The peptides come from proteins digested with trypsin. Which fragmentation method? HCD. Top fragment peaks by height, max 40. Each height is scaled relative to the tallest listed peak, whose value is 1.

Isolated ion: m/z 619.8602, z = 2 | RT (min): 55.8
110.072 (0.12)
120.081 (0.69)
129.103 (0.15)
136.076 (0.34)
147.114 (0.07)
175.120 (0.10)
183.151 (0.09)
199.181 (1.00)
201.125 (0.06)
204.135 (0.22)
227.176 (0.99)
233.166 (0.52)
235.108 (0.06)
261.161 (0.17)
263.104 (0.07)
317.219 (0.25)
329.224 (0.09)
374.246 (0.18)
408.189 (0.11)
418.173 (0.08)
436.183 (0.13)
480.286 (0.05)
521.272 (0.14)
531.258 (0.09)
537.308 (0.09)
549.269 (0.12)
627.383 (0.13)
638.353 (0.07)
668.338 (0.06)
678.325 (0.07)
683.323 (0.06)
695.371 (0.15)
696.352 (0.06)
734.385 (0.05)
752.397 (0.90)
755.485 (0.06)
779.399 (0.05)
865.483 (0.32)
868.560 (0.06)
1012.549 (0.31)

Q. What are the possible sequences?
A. ILFIGGTGYIGK
Estimated confidence: firm, 99%

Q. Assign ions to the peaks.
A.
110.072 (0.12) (?)
120.081 (0.69) (Imm-F)
129.103 (0.15) (y1-H2O)
136.076 (0.34) (Imm-Y)
147.114 (0.07) (y1)
175.120 (0.10) (?)
183.151 (0.09) (?)
199.181 (1.00) (a2)
201.125 (0.06) (?)
204.135 (0.22) (y2)
227.176 (0.99) (b2)
233.166 (0.52) (int(LF-CO))
235.108 (0.06) (?)
261.161 (0.17) (int(LF))
263.104 (0.07) (?)
317.219 (0.25) (y3)
329.224 (0.09) (?)
374.246 (0.18) (b3)
408.189 (0.11) (?)
418.173 (0.08) (?)
436.183 (0.13) (?)
480.286 (0.05) (y4)
521.272 (0.14) (?)
531.258 (0.09) (?)
537.308 (0.09) (y5)
549.269 (0.12) (?)
627.383 (0.13) (?)
638.353 (0.07) (y6)
668.338 (0.06) (?)
678.325 (0.07) (?)
683.323 (0.06) (?)
695.371 (0.15) (y7)
696.352 (0.06) (?)
734.385 (0.05) (y8-H2O)
752.397 (0.90) (y8)
755.485 (0.06) (?)
779.399 (0.05) (?)
865.483 (0.32) (y9)
868.560 (0.06) (?)
1012.549 (0.31) (y10)

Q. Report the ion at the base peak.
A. The ion at m/z 199.181 is a2, corresponding to the first 2 residues (IL), charge 1+, minus CO.

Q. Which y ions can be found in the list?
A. y1, y2, y3, y4, y5, y6, y7, y8, y9 and y10.

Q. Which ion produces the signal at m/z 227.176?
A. m/z 227.176: b2, the first 2 residues (IL), charge 1+.